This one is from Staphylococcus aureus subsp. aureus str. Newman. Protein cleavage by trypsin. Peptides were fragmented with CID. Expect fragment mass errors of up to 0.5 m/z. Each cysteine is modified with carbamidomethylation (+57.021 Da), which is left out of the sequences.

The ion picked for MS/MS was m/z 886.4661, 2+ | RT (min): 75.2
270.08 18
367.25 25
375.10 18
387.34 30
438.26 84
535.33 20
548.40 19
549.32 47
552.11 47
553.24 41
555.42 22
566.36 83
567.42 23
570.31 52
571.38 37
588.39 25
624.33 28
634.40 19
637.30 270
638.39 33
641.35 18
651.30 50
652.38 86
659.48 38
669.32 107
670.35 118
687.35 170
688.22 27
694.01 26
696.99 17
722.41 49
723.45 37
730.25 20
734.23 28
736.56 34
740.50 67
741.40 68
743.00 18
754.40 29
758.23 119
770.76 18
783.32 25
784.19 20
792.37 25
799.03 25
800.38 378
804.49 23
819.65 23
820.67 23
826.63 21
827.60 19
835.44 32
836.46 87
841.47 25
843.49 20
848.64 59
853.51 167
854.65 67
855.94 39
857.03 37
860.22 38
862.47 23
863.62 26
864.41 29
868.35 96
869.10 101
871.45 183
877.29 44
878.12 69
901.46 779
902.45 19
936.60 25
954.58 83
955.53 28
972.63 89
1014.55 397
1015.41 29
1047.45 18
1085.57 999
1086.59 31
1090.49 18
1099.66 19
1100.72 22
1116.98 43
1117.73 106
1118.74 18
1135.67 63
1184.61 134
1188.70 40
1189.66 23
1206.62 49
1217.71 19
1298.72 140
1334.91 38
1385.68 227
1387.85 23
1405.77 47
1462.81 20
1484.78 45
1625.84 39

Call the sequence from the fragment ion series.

Precursor m/z 886.4661, charge 2+, neutral mass 1770.918 Da.

y-ion ladder, read starting at the C-terminus, from H2O plus a proton (19.018):
y? 367.25: +348.23 = a gap, not read here
y? 438.26: +71.01 = A
y? 566.36: +128.10 = K/Q
y? 637.30: +70.94 = A
y? 800.38: +163.08 = Y
y? 901.46: +101.08 = T
y? 1014.55: +113.09 = L/I
y? 1085.57: +71.02 = A
y? 1184.61: +99.04 = V
y? 1298.72: +114.11 = N
y? 1385.68: +86.96 = S
y? 1484.78: +99.10 = V
From the last y ion to the intact peptide (MH+): 287.14 = maybe M + R, or T + W; order not shown

For the b series, read from the N-terminus and start from a proton (1.007):
b? 387.34: +386.33 = a gap, not read here
b? 588.39: +201.05 = maybe N + S; order not shown
b? 687.35: +98.96 = V
b? 871.45: +184.10 = maybe A + L/I, or P + S; order not shown
b? 972.63: +101.18 = T
b? 1135.67: +163.04 = Y
b? 1206.62: +70.95 = A
b? 1405.77: +199.15 = maybe A + K/Q; order not shown
b? 1462.81: +57.04 = G
b? 1625.84: +163.03 = Y
Final b -> MH+ less water: 128.07 = K/Q

That gives [287.14 Da]VSNVALTYA(K/Q)AGY(K/Q); these steps do not settle the rest. I and L are not distinguished.

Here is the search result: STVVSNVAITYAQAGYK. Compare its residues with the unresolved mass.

287.14 = STV (calculated 287.148)
Its calculated mass is 1770.915 Da, and the precursor gives 1770.918.

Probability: 99%
Labelled peaks: 367.25 -> y3 | 387.34 -> b4 | 438.26 -> y4 | 549.32 -> y5-17 | 566.36 -> y5 | 567.42 -> y5 M+1 | 570.31 -> b6-18 | 588.39 -> b6 | 637.30 -> y6 | 638.39 -> y6 M+1 | 669.32 -> b7-18 | 670.35 -> b7-17 | 687.35 -> b7 | 688.22 -> b7 M+1 | 740.50 -> b8-18 | 741.40 -> b8-17 | 783.32 -> y7-17 | 792.37 -> y15^2 | 800.38 -> y7 | 853.51 -> b9-18 | 854.65 -> b9-18 M+1 | 871.45 -> b9 | 901.46 -> y8 | 902.45 -> y8 M+1 | 954.58 -> b10-18 | 972.63 -> b10 | 1014.55 -> y9 | 1015.41 -> y9 M+1 | 1085.57 -> y10 | 1086.59 -> y10 M+1 | 1117.73 -> b11-18 | 1118.74 -> b11-18 M+1 | 1135.67 -> b11 | 1184.61 -> y11 | 1188.70 -> b12-18 | 1206.62 -> b12 | 1298.72 -> y12 | 1385.68 -> y13 | 1387.85 -> b14-18 | 1405.77 -> b14 | 1462.81 -> b15 | 1484.78 -> y14 | 1625.84 -> b16